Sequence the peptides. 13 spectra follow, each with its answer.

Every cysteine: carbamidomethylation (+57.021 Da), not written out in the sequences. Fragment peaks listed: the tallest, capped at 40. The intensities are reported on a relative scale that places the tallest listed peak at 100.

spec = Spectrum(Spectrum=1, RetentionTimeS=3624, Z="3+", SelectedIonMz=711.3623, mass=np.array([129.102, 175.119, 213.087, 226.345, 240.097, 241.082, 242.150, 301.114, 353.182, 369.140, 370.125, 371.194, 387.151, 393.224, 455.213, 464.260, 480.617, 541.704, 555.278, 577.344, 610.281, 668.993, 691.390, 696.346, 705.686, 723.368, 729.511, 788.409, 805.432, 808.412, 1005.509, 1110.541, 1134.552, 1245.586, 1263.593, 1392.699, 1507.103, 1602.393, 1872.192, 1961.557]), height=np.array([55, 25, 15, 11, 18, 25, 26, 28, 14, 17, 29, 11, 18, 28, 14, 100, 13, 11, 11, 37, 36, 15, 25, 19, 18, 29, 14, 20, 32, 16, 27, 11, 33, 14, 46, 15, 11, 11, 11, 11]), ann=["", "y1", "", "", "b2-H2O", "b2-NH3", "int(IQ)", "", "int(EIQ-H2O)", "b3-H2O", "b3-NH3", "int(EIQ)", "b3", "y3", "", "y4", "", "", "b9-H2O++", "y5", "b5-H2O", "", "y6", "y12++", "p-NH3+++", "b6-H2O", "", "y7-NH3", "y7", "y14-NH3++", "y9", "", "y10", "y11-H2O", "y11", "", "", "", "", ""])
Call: QEEIQLKEEAENNLAAFR, probability 0.99
PTMs: none
Order not fixed by the main ion series: Q1-E3, I4-L6, A10-E11, A16-F17

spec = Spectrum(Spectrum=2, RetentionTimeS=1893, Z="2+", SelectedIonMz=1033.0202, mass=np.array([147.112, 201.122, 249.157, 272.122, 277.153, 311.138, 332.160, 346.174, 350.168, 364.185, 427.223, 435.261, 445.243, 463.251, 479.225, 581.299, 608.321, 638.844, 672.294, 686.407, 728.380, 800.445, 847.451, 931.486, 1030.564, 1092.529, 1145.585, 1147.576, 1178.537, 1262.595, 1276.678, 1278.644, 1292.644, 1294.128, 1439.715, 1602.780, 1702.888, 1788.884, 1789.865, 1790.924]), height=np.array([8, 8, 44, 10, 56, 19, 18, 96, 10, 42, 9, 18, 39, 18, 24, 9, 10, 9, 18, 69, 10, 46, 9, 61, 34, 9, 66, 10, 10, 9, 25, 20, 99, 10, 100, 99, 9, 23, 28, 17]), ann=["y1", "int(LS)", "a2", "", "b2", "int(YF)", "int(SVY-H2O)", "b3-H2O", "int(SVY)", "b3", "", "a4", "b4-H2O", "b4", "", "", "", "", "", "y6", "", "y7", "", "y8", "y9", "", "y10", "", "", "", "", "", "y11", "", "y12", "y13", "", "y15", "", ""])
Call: YLSVYFFDVMNPSEILK, probability 0.99
PTMs: none
Order not fixed by the main ion series: Y1-L2, P12-L16

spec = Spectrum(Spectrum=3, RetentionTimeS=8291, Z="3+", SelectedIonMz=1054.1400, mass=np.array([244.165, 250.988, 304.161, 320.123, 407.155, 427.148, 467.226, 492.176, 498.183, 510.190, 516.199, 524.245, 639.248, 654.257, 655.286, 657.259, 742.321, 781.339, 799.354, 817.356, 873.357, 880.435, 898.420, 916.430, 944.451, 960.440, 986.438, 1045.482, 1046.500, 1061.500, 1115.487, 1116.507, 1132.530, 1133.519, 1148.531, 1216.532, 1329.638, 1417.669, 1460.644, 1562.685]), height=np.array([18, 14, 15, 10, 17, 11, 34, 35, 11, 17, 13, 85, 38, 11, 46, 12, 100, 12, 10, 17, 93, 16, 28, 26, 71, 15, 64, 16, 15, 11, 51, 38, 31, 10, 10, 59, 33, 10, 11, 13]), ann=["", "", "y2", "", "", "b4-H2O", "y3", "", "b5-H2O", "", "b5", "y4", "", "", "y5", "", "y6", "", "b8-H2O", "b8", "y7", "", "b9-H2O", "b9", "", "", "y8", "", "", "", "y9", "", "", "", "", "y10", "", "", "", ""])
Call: EEDAASTLVTGSEYETM[+15.9949]LTEIMSMGYER selected as M+1, probability 0.90
PTMs: oxidation on M17
Order not fixed by the main ion series: E1-A5, S6-L8, T10-L18, E27-R28

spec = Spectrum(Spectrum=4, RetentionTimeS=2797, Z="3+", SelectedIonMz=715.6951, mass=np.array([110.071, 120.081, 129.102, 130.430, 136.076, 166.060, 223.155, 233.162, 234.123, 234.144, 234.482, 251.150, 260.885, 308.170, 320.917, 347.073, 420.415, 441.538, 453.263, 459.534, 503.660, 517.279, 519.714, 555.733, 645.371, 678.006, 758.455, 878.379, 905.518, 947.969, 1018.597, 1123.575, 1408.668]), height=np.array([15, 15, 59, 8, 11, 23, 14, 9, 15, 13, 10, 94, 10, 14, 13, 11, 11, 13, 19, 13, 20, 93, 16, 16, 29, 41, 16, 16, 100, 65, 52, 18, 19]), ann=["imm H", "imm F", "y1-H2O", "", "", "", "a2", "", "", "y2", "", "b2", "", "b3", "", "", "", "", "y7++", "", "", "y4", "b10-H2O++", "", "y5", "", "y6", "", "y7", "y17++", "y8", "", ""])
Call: IHGWDSDSGTAIFLKPWSK, probability 0.90
PTMs: none
Order not fixed by the main ion series: I1-H2, W4-A11, P16-W17, S18-K19

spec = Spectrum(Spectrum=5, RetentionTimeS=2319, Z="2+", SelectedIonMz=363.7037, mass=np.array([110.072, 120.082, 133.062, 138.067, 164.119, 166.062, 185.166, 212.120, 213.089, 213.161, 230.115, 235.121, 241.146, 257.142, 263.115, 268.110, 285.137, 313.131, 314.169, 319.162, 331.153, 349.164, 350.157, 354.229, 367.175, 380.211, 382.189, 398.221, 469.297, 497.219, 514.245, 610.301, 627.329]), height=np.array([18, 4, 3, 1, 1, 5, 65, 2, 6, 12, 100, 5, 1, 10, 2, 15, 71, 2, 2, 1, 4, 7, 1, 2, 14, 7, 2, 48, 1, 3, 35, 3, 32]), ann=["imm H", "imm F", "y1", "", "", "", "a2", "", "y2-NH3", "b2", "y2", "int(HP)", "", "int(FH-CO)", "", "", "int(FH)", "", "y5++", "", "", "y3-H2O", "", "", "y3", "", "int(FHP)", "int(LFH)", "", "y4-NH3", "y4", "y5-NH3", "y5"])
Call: VLFHPN, probability 0.99
PTMs: none
Order not fixed by the main ion series: none

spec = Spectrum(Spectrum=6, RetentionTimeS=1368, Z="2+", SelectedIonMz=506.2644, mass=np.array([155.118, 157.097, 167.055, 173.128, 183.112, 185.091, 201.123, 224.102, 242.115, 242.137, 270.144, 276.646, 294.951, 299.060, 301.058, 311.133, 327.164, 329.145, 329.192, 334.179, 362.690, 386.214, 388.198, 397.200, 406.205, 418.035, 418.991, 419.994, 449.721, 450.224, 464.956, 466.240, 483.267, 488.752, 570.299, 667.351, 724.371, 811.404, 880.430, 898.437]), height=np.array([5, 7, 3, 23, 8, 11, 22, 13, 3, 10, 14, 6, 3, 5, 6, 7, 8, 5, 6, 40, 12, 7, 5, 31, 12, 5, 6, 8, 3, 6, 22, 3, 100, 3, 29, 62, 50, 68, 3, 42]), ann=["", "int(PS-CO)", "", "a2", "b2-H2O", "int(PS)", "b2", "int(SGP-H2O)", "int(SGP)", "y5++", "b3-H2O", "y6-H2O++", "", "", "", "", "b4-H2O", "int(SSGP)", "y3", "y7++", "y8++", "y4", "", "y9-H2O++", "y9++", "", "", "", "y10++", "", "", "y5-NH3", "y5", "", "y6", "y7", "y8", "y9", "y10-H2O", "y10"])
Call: LSSGPSPGPGR, probability 0.99
PTMs: none
Order not fixed by the main ion series: P9-R11

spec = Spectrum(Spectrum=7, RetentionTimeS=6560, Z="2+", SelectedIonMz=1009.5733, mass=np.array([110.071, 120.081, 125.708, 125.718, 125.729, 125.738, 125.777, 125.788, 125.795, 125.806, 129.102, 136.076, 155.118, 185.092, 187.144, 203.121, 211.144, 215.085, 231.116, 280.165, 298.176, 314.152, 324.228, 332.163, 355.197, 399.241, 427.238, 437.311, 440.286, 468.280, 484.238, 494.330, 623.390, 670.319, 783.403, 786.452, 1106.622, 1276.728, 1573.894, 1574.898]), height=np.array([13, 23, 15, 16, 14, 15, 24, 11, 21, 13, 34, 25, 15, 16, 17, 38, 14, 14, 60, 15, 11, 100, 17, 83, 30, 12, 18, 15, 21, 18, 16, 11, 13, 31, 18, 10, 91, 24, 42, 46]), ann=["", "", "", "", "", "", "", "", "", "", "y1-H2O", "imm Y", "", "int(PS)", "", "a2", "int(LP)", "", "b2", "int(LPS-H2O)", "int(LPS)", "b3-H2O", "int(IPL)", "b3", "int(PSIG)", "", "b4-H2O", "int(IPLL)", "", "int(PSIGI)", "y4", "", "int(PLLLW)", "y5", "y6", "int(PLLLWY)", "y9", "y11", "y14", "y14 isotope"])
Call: VMTLPSIGIPLLLWYSSK, probability 0.90
PTMs: none
Order not fixed by the main ion series: V1-M2, P5-I7, G8-I9, P10-L12, Y15-K18

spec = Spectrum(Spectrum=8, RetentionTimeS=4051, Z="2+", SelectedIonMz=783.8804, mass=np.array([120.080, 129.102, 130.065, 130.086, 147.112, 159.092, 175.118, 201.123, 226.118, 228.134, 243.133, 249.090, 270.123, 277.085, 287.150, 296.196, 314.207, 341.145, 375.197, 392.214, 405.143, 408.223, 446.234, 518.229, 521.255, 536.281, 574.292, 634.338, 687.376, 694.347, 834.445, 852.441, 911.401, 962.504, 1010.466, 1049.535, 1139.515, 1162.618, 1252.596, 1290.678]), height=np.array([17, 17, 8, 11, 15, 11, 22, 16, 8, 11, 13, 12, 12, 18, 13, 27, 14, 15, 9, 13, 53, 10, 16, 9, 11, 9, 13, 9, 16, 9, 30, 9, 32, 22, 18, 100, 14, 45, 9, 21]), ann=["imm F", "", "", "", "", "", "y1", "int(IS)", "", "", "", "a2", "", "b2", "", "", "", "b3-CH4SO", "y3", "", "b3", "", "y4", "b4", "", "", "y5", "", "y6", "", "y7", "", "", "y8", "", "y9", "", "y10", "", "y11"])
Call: M[+15.9949]EQISQFLQAAER, probability 0.99
PTMs: oxidation on M1
Order not fixed by the main ion series: M1-E2, A11-E12

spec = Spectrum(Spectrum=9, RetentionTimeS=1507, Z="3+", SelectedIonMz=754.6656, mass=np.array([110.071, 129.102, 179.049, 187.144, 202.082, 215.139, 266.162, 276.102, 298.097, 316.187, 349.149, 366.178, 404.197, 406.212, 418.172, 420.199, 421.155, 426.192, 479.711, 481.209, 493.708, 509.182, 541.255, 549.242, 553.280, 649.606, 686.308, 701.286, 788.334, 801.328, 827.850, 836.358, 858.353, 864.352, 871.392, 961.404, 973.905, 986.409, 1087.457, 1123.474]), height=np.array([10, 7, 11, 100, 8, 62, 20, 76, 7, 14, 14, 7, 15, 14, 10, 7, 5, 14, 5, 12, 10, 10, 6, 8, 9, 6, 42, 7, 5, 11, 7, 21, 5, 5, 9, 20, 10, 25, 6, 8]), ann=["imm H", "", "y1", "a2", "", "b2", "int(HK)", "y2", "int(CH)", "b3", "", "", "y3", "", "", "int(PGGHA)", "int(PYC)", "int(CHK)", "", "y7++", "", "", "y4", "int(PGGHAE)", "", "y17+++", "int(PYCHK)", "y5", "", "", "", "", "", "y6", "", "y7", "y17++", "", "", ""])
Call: TLTPGGHAEHDGQPYCHKPC, probability 0.90
PTMs: only the fixed ones
Order not fixed by the main ion series: T1-L2, P4-Q13

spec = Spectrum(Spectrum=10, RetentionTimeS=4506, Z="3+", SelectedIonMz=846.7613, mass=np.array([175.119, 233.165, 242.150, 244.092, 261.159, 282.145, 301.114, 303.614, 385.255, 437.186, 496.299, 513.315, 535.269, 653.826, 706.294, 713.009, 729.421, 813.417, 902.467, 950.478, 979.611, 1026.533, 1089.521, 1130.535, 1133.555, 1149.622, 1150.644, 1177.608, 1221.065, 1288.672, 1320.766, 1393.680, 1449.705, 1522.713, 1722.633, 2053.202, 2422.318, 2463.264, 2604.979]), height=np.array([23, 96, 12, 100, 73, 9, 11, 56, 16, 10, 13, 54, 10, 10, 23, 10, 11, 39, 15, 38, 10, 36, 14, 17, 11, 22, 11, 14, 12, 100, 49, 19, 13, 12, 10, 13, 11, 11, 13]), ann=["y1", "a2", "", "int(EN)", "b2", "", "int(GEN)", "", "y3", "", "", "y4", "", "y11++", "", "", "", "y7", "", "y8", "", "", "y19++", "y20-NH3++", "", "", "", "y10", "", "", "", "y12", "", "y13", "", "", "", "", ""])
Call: IFVGENILEESENLHNADQPLR selected as M+1, probability 0.90
PTMs: none
Order not fixed by the main ion series: I1-F2, G4-E9, N13-L14, N16-D18, P20-L21

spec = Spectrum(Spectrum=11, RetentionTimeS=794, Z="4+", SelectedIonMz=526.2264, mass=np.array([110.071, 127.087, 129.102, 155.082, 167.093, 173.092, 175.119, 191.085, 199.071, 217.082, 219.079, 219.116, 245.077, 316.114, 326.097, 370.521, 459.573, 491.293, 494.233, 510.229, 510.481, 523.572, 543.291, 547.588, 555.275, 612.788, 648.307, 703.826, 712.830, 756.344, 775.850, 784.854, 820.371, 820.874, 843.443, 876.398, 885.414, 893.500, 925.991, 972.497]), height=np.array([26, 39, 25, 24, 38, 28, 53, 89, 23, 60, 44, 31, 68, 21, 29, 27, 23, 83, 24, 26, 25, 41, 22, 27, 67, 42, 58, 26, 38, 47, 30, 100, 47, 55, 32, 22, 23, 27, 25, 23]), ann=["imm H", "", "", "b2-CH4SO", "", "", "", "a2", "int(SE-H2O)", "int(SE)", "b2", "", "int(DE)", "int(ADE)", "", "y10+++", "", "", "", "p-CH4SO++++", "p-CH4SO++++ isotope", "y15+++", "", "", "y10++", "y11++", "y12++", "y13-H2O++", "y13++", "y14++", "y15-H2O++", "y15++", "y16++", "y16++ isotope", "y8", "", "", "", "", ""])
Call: M[+15.9949]ADEAGSEADHEGTHSTKRG, probability 0.99
PTMs: oxidation on M1
Order not fixed by the main ion series: M1-A2, D3-E4, H11-E12, G13-G20

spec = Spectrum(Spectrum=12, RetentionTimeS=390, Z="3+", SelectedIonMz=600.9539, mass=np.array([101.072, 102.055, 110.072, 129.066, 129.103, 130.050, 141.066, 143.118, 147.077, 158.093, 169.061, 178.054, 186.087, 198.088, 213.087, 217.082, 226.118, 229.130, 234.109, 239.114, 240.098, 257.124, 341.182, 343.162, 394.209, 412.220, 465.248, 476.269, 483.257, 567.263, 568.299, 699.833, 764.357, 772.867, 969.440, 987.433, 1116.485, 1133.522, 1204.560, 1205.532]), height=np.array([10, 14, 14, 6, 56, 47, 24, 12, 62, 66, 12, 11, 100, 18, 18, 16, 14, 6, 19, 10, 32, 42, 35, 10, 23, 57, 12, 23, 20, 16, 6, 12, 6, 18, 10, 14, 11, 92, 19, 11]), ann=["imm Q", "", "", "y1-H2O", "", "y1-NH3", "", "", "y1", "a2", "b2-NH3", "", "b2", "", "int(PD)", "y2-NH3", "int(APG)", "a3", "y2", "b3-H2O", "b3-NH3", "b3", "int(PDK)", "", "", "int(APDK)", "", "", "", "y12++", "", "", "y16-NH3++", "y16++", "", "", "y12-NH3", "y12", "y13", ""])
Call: NAAPDKAPGSGDRVSGSSQ, probability 0.90
PTMs: none
Order not fixed by the main ion series: N1-A2, P4-K6, P8-S17

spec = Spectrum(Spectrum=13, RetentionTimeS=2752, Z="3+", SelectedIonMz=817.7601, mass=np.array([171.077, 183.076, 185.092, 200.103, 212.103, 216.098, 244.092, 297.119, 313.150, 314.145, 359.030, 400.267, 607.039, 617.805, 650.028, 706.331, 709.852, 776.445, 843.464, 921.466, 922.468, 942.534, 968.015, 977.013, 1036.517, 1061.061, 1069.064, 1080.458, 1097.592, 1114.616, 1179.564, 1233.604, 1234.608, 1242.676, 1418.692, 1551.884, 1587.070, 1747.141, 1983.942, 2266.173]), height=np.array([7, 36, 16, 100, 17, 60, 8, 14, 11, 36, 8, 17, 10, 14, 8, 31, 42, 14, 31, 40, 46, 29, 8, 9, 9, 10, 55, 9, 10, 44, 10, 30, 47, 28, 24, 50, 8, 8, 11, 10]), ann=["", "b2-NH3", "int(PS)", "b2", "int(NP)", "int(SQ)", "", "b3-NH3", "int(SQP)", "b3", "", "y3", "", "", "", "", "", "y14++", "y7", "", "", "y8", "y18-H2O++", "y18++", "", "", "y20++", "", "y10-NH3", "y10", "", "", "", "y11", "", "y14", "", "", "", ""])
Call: AQNPSGESQPLVQTAVTNIDRPK selected as M+1, probability 0.90
PTMs: none
Order not fixed by the main ion series: A1-Q2, P4-S5, G6-Q9, P10-V12, T14-A15, T17-D20, R21-K23

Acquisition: Species of origin: Homo sapiens. Frag. method: HCD.